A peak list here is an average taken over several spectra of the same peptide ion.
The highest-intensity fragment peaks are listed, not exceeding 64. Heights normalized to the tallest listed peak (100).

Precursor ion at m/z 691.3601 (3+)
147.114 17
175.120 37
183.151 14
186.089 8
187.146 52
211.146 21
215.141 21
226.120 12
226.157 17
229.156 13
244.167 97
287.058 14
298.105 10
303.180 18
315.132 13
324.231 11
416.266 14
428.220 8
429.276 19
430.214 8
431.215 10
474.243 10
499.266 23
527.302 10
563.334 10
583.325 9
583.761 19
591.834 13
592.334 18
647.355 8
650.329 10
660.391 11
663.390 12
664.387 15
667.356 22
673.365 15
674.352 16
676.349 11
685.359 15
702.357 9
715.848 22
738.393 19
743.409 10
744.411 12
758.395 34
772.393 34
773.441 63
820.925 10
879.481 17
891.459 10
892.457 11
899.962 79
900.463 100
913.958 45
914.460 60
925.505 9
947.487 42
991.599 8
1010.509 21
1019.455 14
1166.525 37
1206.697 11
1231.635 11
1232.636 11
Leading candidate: QGEPDPELNTSLKFVIER
Match probability: 90%
Mods: none
Chemical formula: C91H146N24O31
Matched intensity: 15%
Backbone bonds with an ion: 8 of 17
Taxon: Escherichia coli
Residues the ladder does not order: Q1-G2, P4-D5, P6-E7, N9-T10, S11-K13, F14-E17
Fragment assignments: 175.120 y1+, 186.089 b2+, 298.105 b3-NH3+, 315.132 b3+, 660.391 y11++, 663.390 y5+, 685.359 p-H2O+++, 773.441 y13++, 879.481 y15++, 991.599 y8+, 1206.697 y10+

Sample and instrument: organism=Escherichia coli. The spectra were recorded with HCD fragmentation.